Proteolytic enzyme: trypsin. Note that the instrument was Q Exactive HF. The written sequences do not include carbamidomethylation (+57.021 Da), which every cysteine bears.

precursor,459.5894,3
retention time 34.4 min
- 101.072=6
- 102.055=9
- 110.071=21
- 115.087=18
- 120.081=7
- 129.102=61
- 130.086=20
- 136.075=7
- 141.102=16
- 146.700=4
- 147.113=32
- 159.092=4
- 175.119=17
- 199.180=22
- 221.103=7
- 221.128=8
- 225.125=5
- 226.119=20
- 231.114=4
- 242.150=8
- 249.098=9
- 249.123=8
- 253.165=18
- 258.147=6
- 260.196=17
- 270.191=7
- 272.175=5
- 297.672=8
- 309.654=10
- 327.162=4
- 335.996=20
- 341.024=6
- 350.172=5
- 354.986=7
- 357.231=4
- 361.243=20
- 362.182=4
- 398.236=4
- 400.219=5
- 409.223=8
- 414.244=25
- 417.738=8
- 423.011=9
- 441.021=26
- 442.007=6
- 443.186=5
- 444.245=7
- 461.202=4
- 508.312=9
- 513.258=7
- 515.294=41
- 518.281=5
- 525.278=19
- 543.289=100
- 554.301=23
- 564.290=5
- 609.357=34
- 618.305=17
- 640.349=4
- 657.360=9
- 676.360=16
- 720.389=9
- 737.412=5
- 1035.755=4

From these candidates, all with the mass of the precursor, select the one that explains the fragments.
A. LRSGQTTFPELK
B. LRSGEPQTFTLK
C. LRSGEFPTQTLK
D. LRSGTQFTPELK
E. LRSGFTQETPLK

Candidate B: LRSGEPQTFTLK. Matched ions (b and y): 5 for A, 11 for B, 8 for C, 7 for D and 5 for E.

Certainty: 0.99
Fragment matches: {"101.072": "immonium Q", "102.055": "immonium E", "120.081": "immonium F", "129.102": "y1-H2O", "130.086": "y1-NH3", "147.113": "y1", "253.165": "b2-NH3", "260.196": "y2", "270.191": "b2", "327.162": "int(PQT)", "350.172": "int(TFT)", "361.243": "y3", "409.223": "y7-NH3²⁺", "414.244": "b4", "417.738": "y7²⁺", "508.312": "y4", "515.294": "a5", "525.278": "b5-H2O", "543.289": "b5", "609.357": "y5", "640.349": "b6", "720.389": "y6-NH3", "737.412": "y6"}